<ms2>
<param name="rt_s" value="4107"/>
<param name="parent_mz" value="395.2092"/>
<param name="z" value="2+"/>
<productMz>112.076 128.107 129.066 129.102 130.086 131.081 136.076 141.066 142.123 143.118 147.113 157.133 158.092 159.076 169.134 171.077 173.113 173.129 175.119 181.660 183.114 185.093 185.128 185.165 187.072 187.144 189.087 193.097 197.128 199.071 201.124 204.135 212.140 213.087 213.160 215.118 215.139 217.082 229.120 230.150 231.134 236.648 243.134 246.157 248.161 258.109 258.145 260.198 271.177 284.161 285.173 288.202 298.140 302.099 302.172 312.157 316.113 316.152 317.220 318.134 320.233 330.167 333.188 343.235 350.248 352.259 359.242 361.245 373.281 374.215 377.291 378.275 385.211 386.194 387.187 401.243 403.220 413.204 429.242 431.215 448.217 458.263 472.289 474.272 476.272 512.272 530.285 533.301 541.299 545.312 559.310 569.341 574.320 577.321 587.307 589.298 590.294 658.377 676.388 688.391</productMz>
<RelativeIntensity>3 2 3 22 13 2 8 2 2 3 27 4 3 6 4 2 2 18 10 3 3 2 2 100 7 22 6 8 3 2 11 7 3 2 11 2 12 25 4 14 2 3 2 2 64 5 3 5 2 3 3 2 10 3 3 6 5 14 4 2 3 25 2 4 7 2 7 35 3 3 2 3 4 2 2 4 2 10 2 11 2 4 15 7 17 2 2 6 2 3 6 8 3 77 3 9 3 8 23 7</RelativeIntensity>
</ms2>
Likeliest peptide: SLDDAIR
ID confidence: high
Precursor mass error: +1.3 ppm
Matched intensity: 11%
Neutral mass: 788.404 Da
Marked peaks: 175.119 y1, 288.202 y2, 359.242 y3, 474.272 y4, 589.298 y5, 201.124 b2, 316.152 b3, 158.092 y1-NH3, 271.177 y2-NH3, 229.120 y4-NH3^2+, 183.114 b2-H2O, 298.140 b3-H2O, 173.129 a2

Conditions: organism=Mycobacterium tuberculosis H37Rv. Digestion: trypsin. Tandem mass spectra were obtained on Orbitrap Eclipse.